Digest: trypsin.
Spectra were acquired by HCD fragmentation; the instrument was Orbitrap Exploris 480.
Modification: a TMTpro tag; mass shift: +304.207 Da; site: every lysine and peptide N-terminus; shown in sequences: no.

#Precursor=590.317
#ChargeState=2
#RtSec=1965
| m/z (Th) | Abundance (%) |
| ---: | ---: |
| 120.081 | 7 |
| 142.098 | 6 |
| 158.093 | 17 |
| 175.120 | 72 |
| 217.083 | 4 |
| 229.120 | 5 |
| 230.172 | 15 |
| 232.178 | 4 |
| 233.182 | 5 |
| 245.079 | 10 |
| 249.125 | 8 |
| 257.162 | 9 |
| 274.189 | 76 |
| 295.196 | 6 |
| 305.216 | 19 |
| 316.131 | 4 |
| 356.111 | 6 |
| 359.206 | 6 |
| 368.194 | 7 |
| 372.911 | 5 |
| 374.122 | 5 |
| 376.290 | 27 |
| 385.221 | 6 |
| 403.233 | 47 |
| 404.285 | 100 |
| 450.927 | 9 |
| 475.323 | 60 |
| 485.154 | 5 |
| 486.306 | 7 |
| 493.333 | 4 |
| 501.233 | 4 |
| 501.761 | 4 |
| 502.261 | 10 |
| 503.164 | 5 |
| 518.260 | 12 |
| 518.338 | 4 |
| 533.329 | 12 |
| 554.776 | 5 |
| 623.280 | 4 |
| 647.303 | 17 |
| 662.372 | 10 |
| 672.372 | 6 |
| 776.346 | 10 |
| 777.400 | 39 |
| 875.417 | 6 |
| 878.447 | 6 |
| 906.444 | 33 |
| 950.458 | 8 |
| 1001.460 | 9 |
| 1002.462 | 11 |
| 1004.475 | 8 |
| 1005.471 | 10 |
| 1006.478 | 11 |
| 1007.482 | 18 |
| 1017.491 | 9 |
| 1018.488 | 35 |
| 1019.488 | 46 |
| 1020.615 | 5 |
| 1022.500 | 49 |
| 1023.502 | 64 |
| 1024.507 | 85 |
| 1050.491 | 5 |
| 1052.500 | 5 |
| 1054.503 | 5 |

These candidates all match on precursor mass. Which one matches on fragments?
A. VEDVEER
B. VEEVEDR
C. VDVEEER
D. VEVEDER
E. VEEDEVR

(E)

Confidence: 0.99
Fragment ions:
- 158.093: y1-NH3
- 175.120: y1
- 217.083: ED-CO internal
- 229.120: EV internal
- 245.079: ED internal
- 257.162: y2-NH3
- 274.189: y2
- 305.216: tag ion
- 356.111: EED-H2O internal
- 374.122: EED internal
- 376.290: a1
- 385.221: y3-H2O
- 403.233: y3
- 404.285: b1
- 501.233: y4-NH3
- 503.164: EEDE internal
- 518.260: y4
- 533.329: b2
- 647.303: y5
- 662.372: b3
- 776.346: y6
- 777.400: b4
- 878.447: a5
- 906.444: b5